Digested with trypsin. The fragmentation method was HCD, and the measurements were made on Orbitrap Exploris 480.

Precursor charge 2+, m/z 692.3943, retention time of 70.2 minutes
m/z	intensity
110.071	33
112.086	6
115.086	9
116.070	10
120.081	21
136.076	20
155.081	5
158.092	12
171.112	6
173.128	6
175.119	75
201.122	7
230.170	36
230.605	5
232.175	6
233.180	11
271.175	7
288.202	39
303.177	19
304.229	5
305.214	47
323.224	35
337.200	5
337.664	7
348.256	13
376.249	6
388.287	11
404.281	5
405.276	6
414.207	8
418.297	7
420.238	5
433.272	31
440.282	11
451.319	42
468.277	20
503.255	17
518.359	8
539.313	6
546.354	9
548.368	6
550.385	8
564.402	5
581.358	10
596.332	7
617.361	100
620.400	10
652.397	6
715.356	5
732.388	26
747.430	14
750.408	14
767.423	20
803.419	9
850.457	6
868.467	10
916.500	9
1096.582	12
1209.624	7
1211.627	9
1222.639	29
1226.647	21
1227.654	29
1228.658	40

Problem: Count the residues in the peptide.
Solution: The peptide is 9 residues long.

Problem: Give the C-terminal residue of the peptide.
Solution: R, arginine.

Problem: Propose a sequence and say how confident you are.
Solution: [TMTpro]-YIAN[Deamidated]TVELR (firm, 99%)

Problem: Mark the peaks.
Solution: R-NH3 immonium 112.086, Y immonium 136.076, y_1-NH3 158.092, y_1 175.119, y_2-NH3 271.175, y_2 288.202, tag ion 305.214, a_1 440.282, b_1 468.277, b_2 581.358, y_5 617.361, b_3 652.397, y_6-NH3 715.356, y_6 732.388, b_4 767.423, y_7 803.419, b_5-H2O 850.457, b_5 868.467, y_8 916.500, b_7 1096.582

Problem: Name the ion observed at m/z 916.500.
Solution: m/z 916.500 corresponds to y_8, i.e. the last 8 residues (IANTVELR), charge 1+.